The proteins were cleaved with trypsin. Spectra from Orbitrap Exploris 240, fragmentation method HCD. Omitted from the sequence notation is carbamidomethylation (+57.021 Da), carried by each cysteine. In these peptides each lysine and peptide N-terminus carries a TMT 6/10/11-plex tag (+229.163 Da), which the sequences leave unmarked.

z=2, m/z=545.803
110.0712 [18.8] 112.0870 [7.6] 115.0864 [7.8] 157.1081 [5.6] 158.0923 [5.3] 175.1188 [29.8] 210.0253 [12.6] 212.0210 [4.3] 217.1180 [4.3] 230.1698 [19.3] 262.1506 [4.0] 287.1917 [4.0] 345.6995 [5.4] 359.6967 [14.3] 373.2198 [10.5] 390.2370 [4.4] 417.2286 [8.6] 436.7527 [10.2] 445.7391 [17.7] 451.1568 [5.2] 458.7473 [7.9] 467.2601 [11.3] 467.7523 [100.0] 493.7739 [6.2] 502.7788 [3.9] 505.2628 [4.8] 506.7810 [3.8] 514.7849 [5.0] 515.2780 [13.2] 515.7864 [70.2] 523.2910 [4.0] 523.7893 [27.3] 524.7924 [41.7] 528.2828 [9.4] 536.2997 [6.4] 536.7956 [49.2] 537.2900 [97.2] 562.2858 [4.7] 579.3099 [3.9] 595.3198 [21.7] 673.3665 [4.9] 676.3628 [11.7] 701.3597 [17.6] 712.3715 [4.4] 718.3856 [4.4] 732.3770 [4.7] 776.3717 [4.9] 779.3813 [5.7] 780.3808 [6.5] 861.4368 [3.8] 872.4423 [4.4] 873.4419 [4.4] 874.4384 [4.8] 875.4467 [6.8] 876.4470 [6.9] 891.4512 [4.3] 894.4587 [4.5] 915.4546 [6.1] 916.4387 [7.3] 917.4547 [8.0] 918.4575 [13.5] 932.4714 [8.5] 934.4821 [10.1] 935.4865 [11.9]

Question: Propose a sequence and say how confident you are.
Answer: GMSGRPTR 99%

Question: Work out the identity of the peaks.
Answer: [(112.0870, "Imm-R-NH3"), (157.1081, "y1-H2O"), (158.0923, "y1-NH3"), (175.1188, "y1"), (230.1698, "intact tag"), (287.1917, "b1"), (359.6967, "b5 2+"), (373.2198, "y3"), (390.2370, "a2"), (458.7473, "b7 2+"), (505.2628, "b3"), (536.7956, "precursor-H2O 2+"), (537.2900, "precursor-NH3 2+"), (562.2858, "b4"), (701.3597, "b5-NH3"), (718.3856, "b5")]

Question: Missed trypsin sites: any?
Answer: Missed sites: 0.

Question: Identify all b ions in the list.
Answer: b1, b3, b4, b5 and b7.

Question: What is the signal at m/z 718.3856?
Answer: m/z 718.3856 is due to b5, that is, the first 5 residues (GMSGR), charge 1+.

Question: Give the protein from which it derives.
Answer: Cytosol aminopeptidase (Lap3, Q9CPY7), residues 498 to 505.